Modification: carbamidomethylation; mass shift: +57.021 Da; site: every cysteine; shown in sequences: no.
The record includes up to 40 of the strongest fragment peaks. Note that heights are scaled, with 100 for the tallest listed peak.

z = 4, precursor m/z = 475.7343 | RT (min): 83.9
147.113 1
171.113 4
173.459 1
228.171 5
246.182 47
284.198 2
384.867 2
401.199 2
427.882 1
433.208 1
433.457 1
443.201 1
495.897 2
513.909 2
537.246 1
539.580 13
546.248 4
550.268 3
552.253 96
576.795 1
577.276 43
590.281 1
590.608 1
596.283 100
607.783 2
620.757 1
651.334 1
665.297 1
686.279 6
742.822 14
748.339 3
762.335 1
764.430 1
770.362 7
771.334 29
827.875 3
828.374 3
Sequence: LGLMRDDTLHET[+27.9949]EDVK, probability 85% / none of these, probability 15%
Modifications: formylation on T12
Monoisotopic mass: 1898.9044 Da
Precursor mass error: +1.9 ppm
Explained intensity: 85%
Cleavages seen: 13 of 15
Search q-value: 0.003
Organism: Mus musculus
Peaks accounted for:
y1+: 147.113
y2+: 246.182
y6+: 748.339
y7++: 443.201
y9++: 550.268
y10++: 607.783
y11++: 665.297
y12+++: 495.897
y13+++: 539.580
y14+++: 577.276
y14++++: 433.208
y15+++: 596.283
b2+: 171.113
b3+: 284.198
b7++: 401.199
b10++: 576.795
b10+++: 384.867
b11+++: 427.882
b13++: 770.362
b13+++: 513.909
b14++: 827.875
b14+++: 552.253
y2-H2O+: 228.171
y14++++ iso1: 433.457
b14++ iso1: 828.374

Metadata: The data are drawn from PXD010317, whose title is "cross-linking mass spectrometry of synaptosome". Source species: Mus musculus. Peptides were produced with trypsin as the protease. The mass spectrometer used was LTQ Orbitrap Elite, with CID as the fragmentation method.